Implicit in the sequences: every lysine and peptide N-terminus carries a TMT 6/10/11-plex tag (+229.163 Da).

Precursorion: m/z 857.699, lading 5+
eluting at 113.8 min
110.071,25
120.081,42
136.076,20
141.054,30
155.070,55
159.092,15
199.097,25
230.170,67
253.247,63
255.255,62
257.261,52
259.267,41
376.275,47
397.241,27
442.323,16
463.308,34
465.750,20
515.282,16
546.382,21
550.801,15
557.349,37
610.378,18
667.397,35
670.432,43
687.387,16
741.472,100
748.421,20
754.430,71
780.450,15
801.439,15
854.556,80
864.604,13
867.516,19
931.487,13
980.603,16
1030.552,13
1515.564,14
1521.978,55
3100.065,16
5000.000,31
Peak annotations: 376.275 -> y1 +K, 463.308 -> y2 +S, 610.378 -> y3 +F, 667.397 -> y4 +G, 754.430 -> y5 +S, 867.516 -> y6 +L, 980.603 -> y7 +L, 442.323 -> b2 +VL, 557.349 -> b3 +D, 670.432 -> b4 +L, 741.472 -> b5 +A, 854.556 -> b6 +I, 1521.978 -> b10, 120.081 -> immonium F, 230.170 -> cleaved tag
Ranking:
1. VLDLAIPVNKPGQLQSFLLSGTQNQPSLLSGFSK (90%)
Molecular formula: C187[13C]12H326N45[15N]3O55
Theoretical neutral mass: 4283.4502 Da
Bond coverage: 13 of 33
Order taken from the database: V1-L2, P7-K10, P11-S27

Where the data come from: The sample under study is from Lathyrus oleraceus subsp. oleraceus. The sample: material: seed protein isolate. Peptides were generated by digestion with trypsin. Instrument for these spectra: Q Exactive.